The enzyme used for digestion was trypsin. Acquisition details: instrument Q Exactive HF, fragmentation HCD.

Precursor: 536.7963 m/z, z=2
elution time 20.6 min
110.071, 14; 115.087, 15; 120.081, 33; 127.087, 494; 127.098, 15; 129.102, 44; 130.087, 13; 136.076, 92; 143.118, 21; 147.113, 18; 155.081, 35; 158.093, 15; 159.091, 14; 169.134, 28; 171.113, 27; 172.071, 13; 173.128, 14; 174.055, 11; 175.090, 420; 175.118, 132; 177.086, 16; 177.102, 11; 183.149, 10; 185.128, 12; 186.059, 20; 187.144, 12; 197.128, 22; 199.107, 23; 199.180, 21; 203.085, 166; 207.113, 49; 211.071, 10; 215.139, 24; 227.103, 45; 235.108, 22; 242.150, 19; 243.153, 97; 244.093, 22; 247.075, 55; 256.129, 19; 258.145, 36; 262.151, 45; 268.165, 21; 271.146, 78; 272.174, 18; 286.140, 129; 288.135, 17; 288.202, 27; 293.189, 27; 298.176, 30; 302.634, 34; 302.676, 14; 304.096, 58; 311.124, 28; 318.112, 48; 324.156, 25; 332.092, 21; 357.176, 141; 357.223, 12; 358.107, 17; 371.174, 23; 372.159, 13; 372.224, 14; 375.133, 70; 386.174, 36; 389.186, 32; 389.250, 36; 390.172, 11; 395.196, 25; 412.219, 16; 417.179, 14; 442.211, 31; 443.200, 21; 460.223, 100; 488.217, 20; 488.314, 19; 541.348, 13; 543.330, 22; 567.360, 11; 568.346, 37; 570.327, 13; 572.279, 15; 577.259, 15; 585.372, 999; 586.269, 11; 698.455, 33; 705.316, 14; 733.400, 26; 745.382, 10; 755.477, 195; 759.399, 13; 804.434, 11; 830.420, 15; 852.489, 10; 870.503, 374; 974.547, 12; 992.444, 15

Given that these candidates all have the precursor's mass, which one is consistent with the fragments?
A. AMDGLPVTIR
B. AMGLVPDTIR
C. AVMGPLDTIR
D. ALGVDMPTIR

A, i.e. AMDGLPVTIR. Matched fragment ions of the b and y series: 13 for A, 5 for B, 4 for C and 5 for D.

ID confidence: 99%
Interpreted peaks:
175.118 → y1
288.202 → y2
389.250 → y3
488.314 → y4
585.372 → y5
293.189 → y5++
698.455 → y6
755.477 → y7
870.503 → y8
203.085 → b2
318.112 → b3
375.133 → b4
488.217 → b5
158.093 → y1-NH3
372.224 → y3-NH3
567.360 → y5-H2O
568.346 → y5-NH3
852.489 → y8-H2O
175.090 → a2
460.223 → a5
143.118 → int. GL-CO
169.134 → int. PV-CO
171.113 → int. GL
187.144 → int. TI-CO
197.128 → int. PV
215.139 → int. TI
247.075 → int. MD
268.165 → int. GLP
286.140 → int. DGL
298.176 → int. PVT
304.096 → int. MDG
417.179 → int. MDGL